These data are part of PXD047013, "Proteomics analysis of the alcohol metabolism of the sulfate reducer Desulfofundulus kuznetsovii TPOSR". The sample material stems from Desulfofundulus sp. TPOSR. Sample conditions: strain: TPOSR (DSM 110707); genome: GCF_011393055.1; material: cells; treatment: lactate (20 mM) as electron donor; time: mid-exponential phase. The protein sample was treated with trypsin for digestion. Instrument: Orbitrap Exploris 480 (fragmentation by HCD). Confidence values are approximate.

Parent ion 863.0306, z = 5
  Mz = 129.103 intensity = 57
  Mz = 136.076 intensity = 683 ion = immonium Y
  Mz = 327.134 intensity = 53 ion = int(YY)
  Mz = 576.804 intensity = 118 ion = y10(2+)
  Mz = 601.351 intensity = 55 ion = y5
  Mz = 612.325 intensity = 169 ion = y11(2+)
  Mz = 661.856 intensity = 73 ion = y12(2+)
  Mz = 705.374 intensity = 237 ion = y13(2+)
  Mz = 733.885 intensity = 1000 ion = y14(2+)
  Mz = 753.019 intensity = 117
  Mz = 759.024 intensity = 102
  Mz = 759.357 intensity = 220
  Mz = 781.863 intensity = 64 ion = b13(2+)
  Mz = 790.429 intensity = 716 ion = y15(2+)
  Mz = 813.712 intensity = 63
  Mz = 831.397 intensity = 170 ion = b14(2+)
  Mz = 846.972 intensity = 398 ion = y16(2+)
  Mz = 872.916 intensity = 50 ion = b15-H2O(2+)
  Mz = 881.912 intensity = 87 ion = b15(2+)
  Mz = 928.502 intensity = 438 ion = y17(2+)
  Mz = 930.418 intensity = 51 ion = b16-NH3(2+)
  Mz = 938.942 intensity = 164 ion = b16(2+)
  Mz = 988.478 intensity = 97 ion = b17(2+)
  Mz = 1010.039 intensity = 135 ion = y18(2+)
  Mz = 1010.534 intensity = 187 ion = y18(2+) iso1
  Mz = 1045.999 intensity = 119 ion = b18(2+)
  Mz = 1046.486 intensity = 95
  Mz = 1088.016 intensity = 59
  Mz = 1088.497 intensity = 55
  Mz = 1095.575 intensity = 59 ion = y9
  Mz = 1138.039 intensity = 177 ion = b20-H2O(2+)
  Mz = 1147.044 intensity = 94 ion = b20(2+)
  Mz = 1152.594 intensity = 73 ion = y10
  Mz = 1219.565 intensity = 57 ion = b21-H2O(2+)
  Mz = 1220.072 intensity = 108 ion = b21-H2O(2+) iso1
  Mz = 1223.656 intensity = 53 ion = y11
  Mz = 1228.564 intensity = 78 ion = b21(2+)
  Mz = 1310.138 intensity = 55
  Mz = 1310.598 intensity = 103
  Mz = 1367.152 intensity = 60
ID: TLKDAMNEAMRDWVTNVDTTYYLIGSVAGPHPYPVMVR, highly likely
Mods: none | Chemical formula: C192H296N50O57S3 | Error: +4.7 ppm | Explained intensity: 85% | Bonds covered: 17 of 37 | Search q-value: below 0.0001 | Protein match: Tryptophan synthase beta chain (trpB, A0A1M6HGP1) | Location: 167-204 | Residues whose order the peaks leave open: T1-W13, P30-Y33, P34-R38